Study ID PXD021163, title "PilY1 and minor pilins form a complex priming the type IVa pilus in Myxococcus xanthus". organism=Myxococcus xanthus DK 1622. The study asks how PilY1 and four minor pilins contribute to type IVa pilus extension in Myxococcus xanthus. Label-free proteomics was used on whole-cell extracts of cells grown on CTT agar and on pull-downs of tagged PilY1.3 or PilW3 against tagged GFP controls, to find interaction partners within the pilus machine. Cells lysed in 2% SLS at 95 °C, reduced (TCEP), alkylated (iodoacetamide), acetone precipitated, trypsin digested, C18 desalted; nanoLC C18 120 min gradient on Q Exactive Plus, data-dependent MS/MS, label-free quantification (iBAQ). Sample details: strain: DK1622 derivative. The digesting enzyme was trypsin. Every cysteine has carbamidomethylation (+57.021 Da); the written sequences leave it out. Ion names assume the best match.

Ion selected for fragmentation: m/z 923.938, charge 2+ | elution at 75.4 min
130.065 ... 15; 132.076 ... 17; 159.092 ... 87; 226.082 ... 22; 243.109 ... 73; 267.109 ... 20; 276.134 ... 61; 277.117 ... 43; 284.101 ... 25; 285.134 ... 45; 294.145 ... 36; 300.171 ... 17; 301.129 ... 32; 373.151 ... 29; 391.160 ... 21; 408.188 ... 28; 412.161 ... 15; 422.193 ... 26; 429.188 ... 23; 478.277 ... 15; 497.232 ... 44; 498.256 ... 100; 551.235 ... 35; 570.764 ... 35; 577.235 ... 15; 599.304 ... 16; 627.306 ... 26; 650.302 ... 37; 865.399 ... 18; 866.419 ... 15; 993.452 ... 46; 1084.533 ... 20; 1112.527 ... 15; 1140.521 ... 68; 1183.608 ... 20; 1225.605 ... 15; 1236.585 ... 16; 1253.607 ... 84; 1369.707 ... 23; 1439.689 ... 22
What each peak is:
294.145: y2
408.188: y3
285.134: b2
422.193: b3
551.235: b4
650.302: b5
865.399: b7
993.452: b8
497.232: b8^2
1140.521: b9
570.764: b9^2
1253.607: b10
627.306: b10^2
1439.689: b11
276.134: y2-H2O
277.117: y2-NH3
391.160: y3-NH3
577.235: y4-NH3
1236.585: b10-NH3
1112.527: a9
1225.605: a10
243.109: internal NQ
267.109: internal HE
300.171: internal LW
301.129: internal WN
429.188: internal WNQ
159.092: immonium W
Interpretation: FHHEVTNQFLWNQF (99%)
Explained intensity: 75% | Cleavages seen: 10 of 13 | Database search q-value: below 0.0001 | From protein: Glutamine synthetase (glnA, Q1DDV0) | Species: Myxococcus xanthus | Precursor neutral mass: 1845.861 Da | Order not fixed by the main ion series: F1-H2, T6-N7, Q13-F14